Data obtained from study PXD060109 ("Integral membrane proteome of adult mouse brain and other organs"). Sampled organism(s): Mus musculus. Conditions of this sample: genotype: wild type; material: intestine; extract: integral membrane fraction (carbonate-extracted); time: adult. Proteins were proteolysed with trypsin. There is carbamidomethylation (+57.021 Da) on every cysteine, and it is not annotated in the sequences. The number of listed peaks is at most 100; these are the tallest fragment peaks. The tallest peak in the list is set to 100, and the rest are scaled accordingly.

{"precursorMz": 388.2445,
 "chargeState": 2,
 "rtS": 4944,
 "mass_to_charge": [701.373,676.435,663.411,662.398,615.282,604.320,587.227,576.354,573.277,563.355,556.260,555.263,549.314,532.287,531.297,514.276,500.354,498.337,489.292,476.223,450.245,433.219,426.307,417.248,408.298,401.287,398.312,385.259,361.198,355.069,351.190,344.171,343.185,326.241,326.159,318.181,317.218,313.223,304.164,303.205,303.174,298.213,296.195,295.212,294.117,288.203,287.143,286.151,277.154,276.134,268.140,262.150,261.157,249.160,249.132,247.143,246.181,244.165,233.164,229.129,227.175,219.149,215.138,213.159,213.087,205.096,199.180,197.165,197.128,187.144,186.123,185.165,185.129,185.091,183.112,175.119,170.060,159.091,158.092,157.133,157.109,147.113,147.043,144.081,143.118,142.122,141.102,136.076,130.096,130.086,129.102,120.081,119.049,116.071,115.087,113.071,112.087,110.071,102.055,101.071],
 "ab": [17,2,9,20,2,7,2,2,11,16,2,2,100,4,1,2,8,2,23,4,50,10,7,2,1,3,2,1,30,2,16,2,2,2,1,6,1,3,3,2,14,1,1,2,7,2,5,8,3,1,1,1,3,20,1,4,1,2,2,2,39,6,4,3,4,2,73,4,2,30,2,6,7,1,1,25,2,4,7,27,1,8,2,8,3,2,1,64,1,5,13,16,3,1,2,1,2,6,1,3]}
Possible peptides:
#1 LLVFGAR (confidence 0.95)
Formula: C37H62N10O8; Error: -1.0 ppm; Intensity explained: 47%; Backbone bonds with an ion: 5 of 6; Taxon: Mus musculus; Order not shown by the fragments: G5-A6
Marked peaks: 175.119 y1, 303.174 y3, 450.245 y4, 549.314 y5, 662.398 y6, 227.175 b2, 326.241 b3, 157.109 y1-H2O, 158.092 y1-NH3, 229.129 y2-NH3, 286.151 y3-NH3, 433.219 y4-NH3, 532.287 y5-NH3, 199.180 a2, 185.165 internal LV-CO, 205.096 internal FG, 213.159 internal LV, 219.149 internal VF-CO, 247.143 internal VF, 276.134 internal FGA, 304.164 internal VFG, 417.248 internal LVFG, 112.087 Imm-R-NH3, 120.081 Imm-F